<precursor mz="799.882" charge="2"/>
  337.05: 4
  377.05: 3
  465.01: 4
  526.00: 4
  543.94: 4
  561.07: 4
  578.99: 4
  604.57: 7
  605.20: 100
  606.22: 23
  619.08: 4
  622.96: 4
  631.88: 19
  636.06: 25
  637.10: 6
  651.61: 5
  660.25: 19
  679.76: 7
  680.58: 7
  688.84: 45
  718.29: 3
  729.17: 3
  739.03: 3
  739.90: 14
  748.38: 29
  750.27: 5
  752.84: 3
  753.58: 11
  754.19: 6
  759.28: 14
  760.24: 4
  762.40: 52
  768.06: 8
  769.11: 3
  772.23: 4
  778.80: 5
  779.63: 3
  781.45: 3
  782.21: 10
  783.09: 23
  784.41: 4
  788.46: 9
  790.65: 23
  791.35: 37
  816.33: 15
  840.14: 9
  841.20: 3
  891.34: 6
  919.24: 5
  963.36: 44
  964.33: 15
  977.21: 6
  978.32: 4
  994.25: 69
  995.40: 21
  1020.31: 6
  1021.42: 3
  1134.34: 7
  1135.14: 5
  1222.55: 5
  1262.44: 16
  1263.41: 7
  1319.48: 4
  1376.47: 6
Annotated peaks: 337.05 -> y4 | 465.01 -> y5 | 578.99 -> y6 | 636.06 -> y7 | 783.09 -> y8 | 840.14 -> y9 | 994.25 -> y11 | 377.05 -> b1 | 605.20 -> b4 | 759.28 -> b6 | 816.33 -> b7 | 963.36 -> b8 | 1020.31 -> b9 | 1134.34 -> b10 | 1262.44 -> b11 | 1319.48 -> b12 | 1376.47 -> b13 | 561.07 -> y6-H2O | 619.08 -> y7-NH3 | 977.21 -> y11-NH3 | 790.65 -> precursor-H2O^2 | 606.22 -> b4 13C | 637.10 -> y7 13C | 760.24 -> b6 13C | 841.20 -> y9 13C | 964.33 -> b8 13C | 978.32 -> y11-NH3 13C | 995.40 -> y11 13C | 1021.42 -> b9 13C | 1263.41 -> b11 13C
Peptide candidates:
- [+229.1629]-FGGNPGGFGNQGGFG - 0.99
Modified residues: a TMT 6/10/11-plex tag on the N-terminus | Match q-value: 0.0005 | Source protein: TAR DNA-binding protein 43 (TARDBP, Q13148) | Residues: 276-290 | Protein's organism: Homo sapiens | Residues the ladder does not order: G2-N4, P5-G6, F14-G15

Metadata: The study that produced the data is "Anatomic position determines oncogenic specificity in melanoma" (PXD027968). The sample analysed here came from Homo sapiens. Recorded for this sample: strain: WM3918; material: melanoma cells; genotype: CRKL overexpression; extract: anti-V5 immunoprecipitation; multiplexed groups: V5-tagged CRKL bait (6 replicates) and untagged CRKL control (5 replicates). Proteolysis: trypsin. The instrument was Orbitrap Fusion Lumos, and the fragmentation method was CID. The fragment scans are low resolution (about ±0.5 m/z).